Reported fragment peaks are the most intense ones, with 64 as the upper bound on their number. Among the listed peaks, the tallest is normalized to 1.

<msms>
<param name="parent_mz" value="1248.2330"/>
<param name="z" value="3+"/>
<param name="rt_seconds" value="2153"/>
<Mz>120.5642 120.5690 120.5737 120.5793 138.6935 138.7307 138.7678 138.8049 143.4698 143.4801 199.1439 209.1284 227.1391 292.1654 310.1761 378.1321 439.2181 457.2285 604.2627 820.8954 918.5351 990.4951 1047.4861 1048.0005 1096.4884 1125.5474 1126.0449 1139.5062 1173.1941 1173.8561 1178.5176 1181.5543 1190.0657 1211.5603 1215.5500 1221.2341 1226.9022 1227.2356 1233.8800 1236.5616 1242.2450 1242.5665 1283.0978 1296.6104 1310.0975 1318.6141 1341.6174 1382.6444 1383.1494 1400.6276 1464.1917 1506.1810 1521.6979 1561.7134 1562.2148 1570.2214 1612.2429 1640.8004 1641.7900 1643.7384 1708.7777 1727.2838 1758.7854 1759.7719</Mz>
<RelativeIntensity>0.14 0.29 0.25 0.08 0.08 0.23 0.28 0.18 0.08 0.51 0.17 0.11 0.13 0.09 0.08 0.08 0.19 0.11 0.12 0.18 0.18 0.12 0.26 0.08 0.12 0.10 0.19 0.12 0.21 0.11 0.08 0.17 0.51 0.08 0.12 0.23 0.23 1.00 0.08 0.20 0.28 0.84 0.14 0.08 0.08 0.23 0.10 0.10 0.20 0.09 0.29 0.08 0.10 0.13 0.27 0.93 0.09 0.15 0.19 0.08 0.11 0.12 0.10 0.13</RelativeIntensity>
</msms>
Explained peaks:
209.1284 y3++
990.4951 y9
1640.8004 y15
820.8954 y15++
1047.4861 y19++
1125.5474 y20++
1190.0657 y21++
1283.0978 y23++
1318.6141 y24++
1382.6444 y25++
1464.1917 y26++
1521.6979 y27++
1570.2214 y28++
1643.7384 y29++
1758.7854 y31++
227.1391 b2
457.2285 b4
604.2627 b5
1178.5176 b10
1181.5543 y21-NH3++
1310.0975 y24-NH3++
1561.7134 y28-NH3++
310.1761 b3-H2O
439.2181 b4-H2O
199.1439 a2
1226.9022 precursor-CH4SO+++
1242.2450 precursor-H2O+++
1242.5665 precursor-NH3+++
378.1321 TEM[Oxidation] internal
1126.0449 y20++ isotope
1383.1494 y25++ isotope
1562.2148 y28-NH3++ isotope
1641.7900 y15 isotope
Assignment: [Acetyl]-ALTEM[Oxidation]PDYQAADERPNNQPTTSTYGTANTENRK (0.35)
Neutral mass: 3741.677 Da

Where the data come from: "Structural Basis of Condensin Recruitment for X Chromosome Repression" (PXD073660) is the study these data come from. Origin (species): Caenorhabditis elegans. Conditions of this sample: treatment: BS3 cross-linking; dose: 0.5 mM BS3; extract: in-gel trypsin digest of cross-linked bands. The digestion used trypsin. Acquisition was done on Orbitrap Ascend.